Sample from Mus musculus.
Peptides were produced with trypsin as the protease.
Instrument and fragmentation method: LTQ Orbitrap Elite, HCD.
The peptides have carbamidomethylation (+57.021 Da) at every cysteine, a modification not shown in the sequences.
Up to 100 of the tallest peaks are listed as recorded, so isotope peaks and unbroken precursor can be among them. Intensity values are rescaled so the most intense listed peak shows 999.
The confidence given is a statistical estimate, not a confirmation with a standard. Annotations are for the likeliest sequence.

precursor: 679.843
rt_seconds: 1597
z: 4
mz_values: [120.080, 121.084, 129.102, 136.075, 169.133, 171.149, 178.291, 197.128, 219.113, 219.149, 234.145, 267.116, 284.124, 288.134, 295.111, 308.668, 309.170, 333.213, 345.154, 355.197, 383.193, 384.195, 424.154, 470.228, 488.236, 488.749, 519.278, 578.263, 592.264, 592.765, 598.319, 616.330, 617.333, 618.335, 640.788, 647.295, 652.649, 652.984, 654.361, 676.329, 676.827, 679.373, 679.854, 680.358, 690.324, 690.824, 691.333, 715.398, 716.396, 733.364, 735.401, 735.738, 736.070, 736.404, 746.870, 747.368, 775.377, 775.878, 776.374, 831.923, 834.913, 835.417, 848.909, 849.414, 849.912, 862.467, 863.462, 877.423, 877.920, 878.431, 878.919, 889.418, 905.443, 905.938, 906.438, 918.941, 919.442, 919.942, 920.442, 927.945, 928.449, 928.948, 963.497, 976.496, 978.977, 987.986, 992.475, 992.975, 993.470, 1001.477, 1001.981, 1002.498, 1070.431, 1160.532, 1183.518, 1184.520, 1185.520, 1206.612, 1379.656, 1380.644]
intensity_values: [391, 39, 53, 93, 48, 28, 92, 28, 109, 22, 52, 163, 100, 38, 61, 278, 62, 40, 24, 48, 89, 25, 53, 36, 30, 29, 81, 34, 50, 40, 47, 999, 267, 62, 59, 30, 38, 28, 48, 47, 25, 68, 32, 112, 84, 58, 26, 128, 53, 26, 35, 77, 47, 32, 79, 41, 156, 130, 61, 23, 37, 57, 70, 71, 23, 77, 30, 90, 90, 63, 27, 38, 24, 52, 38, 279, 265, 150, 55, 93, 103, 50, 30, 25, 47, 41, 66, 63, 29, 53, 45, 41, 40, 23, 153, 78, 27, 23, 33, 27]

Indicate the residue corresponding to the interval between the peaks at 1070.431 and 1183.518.
gap=113.087; residue=leucine or isoleucine (L/I); residue mass=113.084

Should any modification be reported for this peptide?
The answer is no.

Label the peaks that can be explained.
y2 +SK (234.145) | y3 +V (333.213) | y5 +GE (519.278) | y6 +P (616.330) | y6++ (308.668) | y7 +V (715.398) | y8 +F (862.467) | b2 +YM (295.111) | b3 +E (424.154) | b9 (1070.431) | b10 +I (1183.518) | b10++ (592.264) | b11++ +P (640.788) | b12++ +V (690.324) | b13++ +L (746.870) | b14++ +G (775.377) | b15++ +F (848.909) | b16++ +G (877.423) | b17++ +T (927.945) | b18++ +F (1001.477) | b20+++ +VP (733.364) | y1-H2O (129.102) | y6-H2O (598.319) | y12-H2O (1206.612) | b17-H2O++ (918.941) | b18-H2O++ (992.475) | a2 (267.116) | internal-PV-CO (169.133) | internal-PV (197.128) | internal-PGE (284.124) | internal-VPGE (383.193) | internal-PGEVS (470.228) | imm. F (120.080) | imm. Y (136.075) | imm. F 13C (121.084) | y6++ 13C (309.170) | internal-VPGE 13C (384.195) | b10++ 13C (592.765) | y6 13C (617.333) | y6 13C2 (618.335) | b12++ 13C (690.824) | y7 13C (716.396) | b13++ 13C (747.368) | b14++ 13C (775.878) | b14++ 13C2 (776.374) | b15++ 13C (849.414) | b15++ 13C2 (849.912) | b16++ 13C (877.920) | b17-H2O++ 13C (919.442) | b17-H2O++ 13C2 (919.942) | b17-H2O++ 13C3 (920.442) | b17++ 13C (928.449) | b17++ 13C2 (928.948) | b18-H2O++ 13C (992.975) | b18-H2O++ 13C2 (993.470) | b18++ 13C (1001.981) | b10 13C (1184.520) | b10 13C2 (1185.520)

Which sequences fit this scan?
YMELSDGHHIPVLGFGTFVPGEVSK (0.99)

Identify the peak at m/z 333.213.
Identity of m/z 333.213: y3 - the last 3 residues (VSK), charge 1+.